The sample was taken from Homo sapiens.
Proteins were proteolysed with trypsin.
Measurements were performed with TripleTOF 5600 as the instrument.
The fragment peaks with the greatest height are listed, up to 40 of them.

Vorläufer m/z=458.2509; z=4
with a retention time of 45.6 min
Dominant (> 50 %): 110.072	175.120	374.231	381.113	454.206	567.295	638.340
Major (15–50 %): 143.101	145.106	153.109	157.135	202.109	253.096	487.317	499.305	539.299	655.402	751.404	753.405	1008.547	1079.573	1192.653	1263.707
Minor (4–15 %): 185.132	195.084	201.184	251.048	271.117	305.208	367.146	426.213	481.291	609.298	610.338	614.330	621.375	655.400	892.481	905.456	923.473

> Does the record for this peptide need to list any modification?
Yep: an iTRAQ 8-plex tag on the N-terminus and methylthio (MMTS) blocking on C1.

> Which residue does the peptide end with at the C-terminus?
That is arginine (R).

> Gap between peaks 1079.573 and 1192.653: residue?
The two peaks differ by 113.080; this matches leucine or isoleucine (L/I), residue mass 113.084.

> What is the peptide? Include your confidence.
#1 (+304.21)-C(+45.99)LALATHDNPLRR (almost certain)

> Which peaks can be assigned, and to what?
- y1, 175.120
- y5, 655.400
- y8, 1008.547
- y9, 1079.573
- y10, 1192.653
- y11, 1263.707
- b1, 454.206
- b2, 567.295
- b3, 638.340
- b4, 751.404
- y6-NH3, 753.405
- a1, 426.213
- a2, 539.299
- a3, 610.338
- int(NPLR), 481.291
- H immonium, 110.072

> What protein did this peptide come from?
Sarcoplasmic/endoplasmic reticulum calcium ATPase 2 (ATP2A2, P16615), residues 560 to 572.

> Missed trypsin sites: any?
n = 1; after R12.

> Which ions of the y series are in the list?
y1, y5, y8, y9, y10 and y11.